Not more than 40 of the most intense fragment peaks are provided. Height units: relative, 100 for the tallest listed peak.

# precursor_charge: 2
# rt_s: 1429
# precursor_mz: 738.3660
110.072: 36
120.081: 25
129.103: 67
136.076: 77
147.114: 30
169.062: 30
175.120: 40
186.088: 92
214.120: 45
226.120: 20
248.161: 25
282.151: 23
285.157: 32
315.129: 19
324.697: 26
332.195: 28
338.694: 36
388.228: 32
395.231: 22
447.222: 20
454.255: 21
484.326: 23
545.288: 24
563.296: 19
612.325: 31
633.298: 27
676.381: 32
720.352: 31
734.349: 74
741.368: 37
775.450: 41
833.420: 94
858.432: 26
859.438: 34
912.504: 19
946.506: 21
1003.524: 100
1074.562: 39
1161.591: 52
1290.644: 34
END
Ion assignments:
- 147.114: y1
- 332.195: y3
- 447.222: y4
- 633.298: y5
- 734.349: y6
- 833.420: y7
- 946.506: y8
- 1003.524: y9
- 1074.562: y10
- 1161.591: y11
- 1290.644: y12
- 186.088: b2
- 315.129: b3
- 129.103: y1-H2O
- 169.062: b2-NH3
Top candidate: GQESAGIVTWDGQK, 99%
Formula: C63H98N18O23; Calculated mass: 1474.7052 Da; Mass error: +8.3 ppm; Explained intensity: 48%; Bond coverage: 11 of 13; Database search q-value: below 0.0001; Protein match: Amidophosphoribosyltransferase (purF, Q72FQ2); Protein positions: 32-45; Observed mass: 1474.717 Da

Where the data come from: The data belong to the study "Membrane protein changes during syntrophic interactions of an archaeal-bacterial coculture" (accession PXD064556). Species in the dataset: Nitratidesulfovibrio vulgaris str. Hildenborough and Methanococcus maripaludis S2. Conditions of this sample: material: whole cells; medium: CCMA medium, anaerobic, 37 °C; time: stationary phase. The protease here was trypsin. Acquisition details: instrument Orbitrap Exploris 480, fragmentation HCD.